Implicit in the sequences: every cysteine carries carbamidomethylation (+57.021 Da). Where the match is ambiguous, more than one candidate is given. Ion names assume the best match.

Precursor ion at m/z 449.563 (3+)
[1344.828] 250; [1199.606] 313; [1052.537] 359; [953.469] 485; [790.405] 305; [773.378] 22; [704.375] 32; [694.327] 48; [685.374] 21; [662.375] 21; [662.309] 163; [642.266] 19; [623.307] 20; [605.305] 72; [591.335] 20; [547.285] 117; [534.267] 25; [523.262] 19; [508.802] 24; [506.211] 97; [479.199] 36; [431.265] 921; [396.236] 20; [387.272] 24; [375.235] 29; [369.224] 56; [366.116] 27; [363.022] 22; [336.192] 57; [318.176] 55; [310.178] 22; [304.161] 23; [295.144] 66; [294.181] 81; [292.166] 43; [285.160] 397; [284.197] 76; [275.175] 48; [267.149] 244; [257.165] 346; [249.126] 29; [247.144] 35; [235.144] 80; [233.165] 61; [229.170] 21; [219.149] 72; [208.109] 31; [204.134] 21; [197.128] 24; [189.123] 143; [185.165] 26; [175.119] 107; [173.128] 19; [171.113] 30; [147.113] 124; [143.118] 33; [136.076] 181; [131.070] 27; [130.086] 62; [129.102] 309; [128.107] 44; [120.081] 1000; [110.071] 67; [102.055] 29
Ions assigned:
ion	m/z
y1+	175.119
y2+	304.161
y4+	547.285
y5+	662.309
y6+	790.405
y7+	953.469
y8+	1052.537
y9+	1199.606
b2+	295.144
b5+	685.374
y6-NH3+	773.378
a2+	267.149
int. FV-CO	219.149
int. FV	247.144
int. YK	292.166
imm E	102.055
imm F	120.081
imm Y	136.076
Top candidate: FFVYKDDKER [99%]
Theoretical neutral mass: 1345.6667 Da
Intensity explained: 47%
Bond coverage: 8 of 9
Stretches of unproven order: D7-K8

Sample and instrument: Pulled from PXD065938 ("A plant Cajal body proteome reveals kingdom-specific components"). Sample source (organism): Nicotiana benthamiana. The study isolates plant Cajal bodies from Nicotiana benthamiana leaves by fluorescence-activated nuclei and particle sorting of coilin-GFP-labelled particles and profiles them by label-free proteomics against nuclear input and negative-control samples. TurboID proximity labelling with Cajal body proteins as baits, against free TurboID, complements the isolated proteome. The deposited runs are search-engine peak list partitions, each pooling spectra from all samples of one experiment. The digesting enzyme was trypsin. Peaks come from MaxQuant's processed lists, in which most multiply charged fragments are given as 1+.